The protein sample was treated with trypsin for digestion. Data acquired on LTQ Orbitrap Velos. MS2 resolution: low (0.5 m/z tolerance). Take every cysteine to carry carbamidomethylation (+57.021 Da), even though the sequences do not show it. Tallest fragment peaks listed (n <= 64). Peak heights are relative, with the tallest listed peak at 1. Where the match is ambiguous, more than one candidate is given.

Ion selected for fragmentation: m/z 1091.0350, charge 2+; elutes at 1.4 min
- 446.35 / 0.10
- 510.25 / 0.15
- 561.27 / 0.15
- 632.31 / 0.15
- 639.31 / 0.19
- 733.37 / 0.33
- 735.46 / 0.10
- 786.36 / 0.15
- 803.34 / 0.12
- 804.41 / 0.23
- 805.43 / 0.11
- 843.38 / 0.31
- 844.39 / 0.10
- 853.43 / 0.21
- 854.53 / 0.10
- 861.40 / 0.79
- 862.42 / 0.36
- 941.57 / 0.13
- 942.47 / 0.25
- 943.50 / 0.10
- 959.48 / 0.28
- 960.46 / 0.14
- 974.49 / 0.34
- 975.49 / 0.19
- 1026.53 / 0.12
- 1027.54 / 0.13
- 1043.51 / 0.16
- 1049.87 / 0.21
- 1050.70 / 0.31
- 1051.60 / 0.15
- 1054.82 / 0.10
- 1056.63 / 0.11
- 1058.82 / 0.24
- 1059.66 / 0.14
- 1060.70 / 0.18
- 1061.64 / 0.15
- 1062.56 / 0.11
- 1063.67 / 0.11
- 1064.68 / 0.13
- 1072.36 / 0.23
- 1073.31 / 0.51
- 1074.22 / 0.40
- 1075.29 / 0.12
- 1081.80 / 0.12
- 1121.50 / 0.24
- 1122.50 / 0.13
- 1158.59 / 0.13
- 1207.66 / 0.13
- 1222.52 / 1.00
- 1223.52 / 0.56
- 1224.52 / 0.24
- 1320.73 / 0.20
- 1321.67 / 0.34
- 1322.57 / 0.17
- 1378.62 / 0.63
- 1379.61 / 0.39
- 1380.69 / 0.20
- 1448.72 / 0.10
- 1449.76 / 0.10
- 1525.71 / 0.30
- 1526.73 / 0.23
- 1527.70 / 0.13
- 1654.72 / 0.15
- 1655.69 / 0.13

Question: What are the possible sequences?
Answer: QGVLEEFGVTM(ox)IGATADAIDK (99%)

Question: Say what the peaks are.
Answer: 446.35 y4; 510.25 b5-NH3; 561.27 y5; 632.31 y6; 639.31 b6-NH3; 733.37 y7; 786.36 b7-NH3 or y8-H2O; 803.34 b7; 804.41 y8; 805.43 y8+i; 843.38 b8-NH3; 861.40 y9; 862.42 y9+i; 942.47 b9-NH3; 943.50 b9-NH3+i; 959.48 b9; 960.46 b9+i; 974.49 y10; 975.49 y10+i; 1043.51 b10-NH3; 1121.50 y11; 1122.50 y11+i; 1207.66 b11; 1222.52 y12; 1223.52 y12+i; 1320.73 b12; 1321.67 y13; 1322.57 y13+i; 1378.62 y14; 1379.61 y14+i; 1448.72 b14; 1449.76 b14+i; 1525.71 y15; 1526.73 y15+i; 1654.72 y16; 1655.69 y16+i

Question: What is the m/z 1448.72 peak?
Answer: That's b14 at m/z 1448.72, in other words the first 14 residues (QGVLEEFGVTMIGA), charge 1+.